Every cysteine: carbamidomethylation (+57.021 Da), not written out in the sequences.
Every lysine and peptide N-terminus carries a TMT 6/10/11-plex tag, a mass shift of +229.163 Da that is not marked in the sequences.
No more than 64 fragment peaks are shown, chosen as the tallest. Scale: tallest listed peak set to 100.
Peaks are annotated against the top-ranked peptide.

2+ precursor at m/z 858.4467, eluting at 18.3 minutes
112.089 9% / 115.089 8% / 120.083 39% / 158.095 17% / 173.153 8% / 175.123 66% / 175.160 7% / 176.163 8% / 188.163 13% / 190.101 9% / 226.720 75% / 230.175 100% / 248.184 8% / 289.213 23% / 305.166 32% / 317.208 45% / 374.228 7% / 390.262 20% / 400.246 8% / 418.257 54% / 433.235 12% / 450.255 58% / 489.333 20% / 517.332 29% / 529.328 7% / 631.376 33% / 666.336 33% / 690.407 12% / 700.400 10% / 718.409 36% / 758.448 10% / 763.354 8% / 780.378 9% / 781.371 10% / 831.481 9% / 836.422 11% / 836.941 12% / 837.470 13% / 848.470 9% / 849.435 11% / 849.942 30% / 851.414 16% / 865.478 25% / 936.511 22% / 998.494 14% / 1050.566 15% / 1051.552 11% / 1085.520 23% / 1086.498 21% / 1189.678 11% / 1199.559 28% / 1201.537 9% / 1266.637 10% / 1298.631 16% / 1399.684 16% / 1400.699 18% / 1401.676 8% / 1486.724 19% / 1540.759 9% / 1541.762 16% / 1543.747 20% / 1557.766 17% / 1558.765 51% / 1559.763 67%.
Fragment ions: 175.123 y1 +R; 450.255 y4 +GAF; 666.336 y6 +SE; 780.378 y7 +N; 851.414 y8 +A; 998.494 y9 +F; 1085.520 y10 +S; 1199.559 y11 +N; 1298.631 y12 +V; 1399.684 y13 +T; 317.208 b1 +S; 418.257 b2 +T; 517.332 b3 +V; 631.376 b4 +N; 718.409 b5 +S; 865.478 b6 +F; 936.511 b7 +A; 1050.566 b8 +N; 1266.637 b10 +SE; 1541.762 b13 +GAF; 158.095 y1-NH3; 305.166 y2-NH3; 433.235 y4-NH3; 763.354 y7-NH3; 400.246 b2-H2O; 700.400 b5-H2O; 289.213 a1; 390.262 a2; 489.333 a3; 690.407 a5; 849.435 parent-H2O++; 849.942 parent-NH3++; 112.089 imm R-NH3; 120.083 imm F; 230.175 whole tag; 1051.552 b8 M+1; 1400.699 y13 M+1
Top hit: STVNSFANSEGAFR
Chance of being right: 0.99
Modified residues: only the fixed ones; Monoisotopic mass: 1714.8478 Da; Error: +18.1 ppm; Matched intensity: 68%; Protein match: Peroxidase 45 (PER45, Q96522)

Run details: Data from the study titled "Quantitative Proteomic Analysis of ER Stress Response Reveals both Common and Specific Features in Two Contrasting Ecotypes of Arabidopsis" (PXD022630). Sample organism: Arabidopsis thaliana. Sample conditions: material: whole seedlings. Digestion of the proteins employed trypsin. Data were collected with HCD fragmentation on Q Exactive.